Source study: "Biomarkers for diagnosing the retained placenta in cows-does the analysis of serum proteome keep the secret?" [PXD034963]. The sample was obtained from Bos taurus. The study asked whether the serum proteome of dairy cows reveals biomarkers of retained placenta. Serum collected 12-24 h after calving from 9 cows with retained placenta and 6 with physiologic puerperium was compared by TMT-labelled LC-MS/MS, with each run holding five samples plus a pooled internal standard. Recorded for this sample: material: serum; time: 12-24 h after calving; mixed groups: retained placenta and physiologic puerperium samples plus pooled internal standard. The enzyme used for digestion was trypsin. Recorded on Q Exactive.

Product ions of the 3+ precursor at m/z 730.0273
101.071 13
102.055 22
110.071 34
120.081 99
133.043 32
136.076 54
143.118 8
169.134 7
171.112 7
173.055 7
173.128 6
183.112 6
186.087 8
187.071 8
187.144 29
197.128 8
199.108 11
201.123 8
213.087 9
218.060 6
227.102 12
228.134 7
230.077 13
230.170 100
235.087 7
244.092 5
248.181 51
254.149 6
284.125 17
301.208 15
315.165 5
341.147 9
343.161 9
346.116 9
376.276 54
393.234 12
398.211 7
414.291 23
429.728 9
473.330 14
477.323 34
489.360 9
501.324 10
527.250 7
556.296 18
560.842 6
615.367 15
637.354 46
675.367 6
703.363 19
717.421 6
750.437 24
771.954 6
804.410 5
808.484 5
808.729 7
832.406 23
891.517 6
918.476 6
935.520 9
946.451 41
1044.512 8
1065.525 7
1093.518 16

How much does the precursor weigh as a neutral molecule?
2187.060 Da = 3 × (m/z − 1.00728).

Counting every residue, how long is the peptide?
Residues: 13.

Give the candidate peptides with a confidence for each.
[+229.1629]-YYFENFC[+57.0215]GQLC[+57.0215]TK[+229.1629]
Confidence in the match: almost certain

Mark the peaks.
imm Q: 101.071
imm E: 102.055
imm F: 120.081
imm C(cam): 133.043
imm Y: 136.076
internal GQ: 186.087
internal C[+57.0215]G: 218.060
tag ion: 230.170
internal EN: 244.092
internal C[+57.0215]GQ: 346.116
y1: 376.276
b1: 393.234
y2: 477.323
b2: 556.296
y3: 637.354
a3: 675.367
b3: 703.363
y4: 750.437
a4: 804.410
b4: 832.406
y6: 935.520
b5: 946.451
a6: 1065.525
b6: 1093.518

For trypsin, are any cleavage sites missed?
No site was missed.

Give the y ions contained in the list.
y1, y2, y3, y4 and y6.